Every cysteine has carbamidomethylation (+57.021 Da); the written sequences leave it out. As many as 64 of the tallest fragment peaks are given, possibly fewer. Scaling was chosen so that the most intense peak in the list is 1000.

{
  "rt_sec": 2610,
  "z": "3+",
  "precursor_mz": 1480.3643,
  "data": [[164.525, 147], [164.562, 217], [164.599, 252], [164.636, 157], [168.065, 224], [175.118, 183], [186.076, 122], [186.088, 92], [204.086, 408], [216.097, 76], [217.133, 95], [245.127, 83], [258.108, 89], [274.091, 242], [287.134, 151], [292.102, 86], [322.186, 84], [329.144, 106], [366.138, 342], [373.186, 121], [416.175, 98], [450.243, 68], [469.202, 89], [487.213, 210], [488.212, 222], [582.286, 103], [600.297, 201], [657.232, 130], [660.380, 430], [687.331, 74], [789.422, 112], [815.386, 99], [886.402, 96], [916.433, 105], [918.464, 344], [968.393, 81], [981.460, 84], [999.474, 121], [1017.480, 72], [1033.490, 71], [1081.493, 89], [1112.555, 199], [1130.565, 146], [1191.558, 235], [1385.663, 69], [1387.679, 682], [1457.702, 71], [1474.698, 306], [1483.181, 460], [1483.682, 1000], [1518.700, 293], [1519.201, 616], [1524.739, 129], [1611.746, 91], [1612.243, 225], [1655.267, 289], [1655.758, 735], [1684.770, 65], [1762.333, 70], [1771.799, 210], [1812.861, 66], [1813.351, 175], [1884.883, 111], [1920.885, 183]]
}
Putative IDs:
- TGQEALSQTTISWAPFQDTSEYIISCHPVGTDEEPLQFR | almost certain
Molecular formula: C195H292N50O67S; Theoretical neutral mass: 4438.0700 Da; Error: +0.2 ppm; Intensity explained: 72%; Cleavages seen: 25 of 38; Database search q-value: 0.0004; Precursor neutral mass: 4438.071 Da; Residues the ladder does not order: T1-Q3, P15-I23, P28-V29, G30-T31, P35-L36
Labelled peaks:
1483.68: y25++ iso1
1655.76: y28++ iso1
1387.68: y12
1519.20: y26++ iso1
1483.18: y25++
660.38: y5
918.46: y7
1518.70: y26++
1655.27: y28++
1191.56: y10
1612.24: y27++ iso1
488.21: PFQD internal
1771.80: y15
487.21: b5
600.30: b6
1112.56: b11-H2O
175.12: y1
287.13: b3
1130.57: b11
1524.74: y13
373.19: PFQ internal
789.42: y6
1884.88: y16
329.14: QEA internal
916.43: b9
582.29: b6-H2O
815.39: b8
416.18: b4
886.40: y15++
217.13: PF-CO internal
186.09: GQ internal
1611.75: y27++
258.11: QE internal
469.20: b5-H2O
322.19: y2
245.13: PF internal
216.10: SQ internal
687.33: b7
1017.48: b10
1033.49: y8
1762.33: y30++
1385.66: b13-H2O
450.24: y3
1684.77: y14

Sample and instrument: Recorded for this sample: material: plasma. The proteins had been digested by trypsin. Method used for fragmentation: HCD.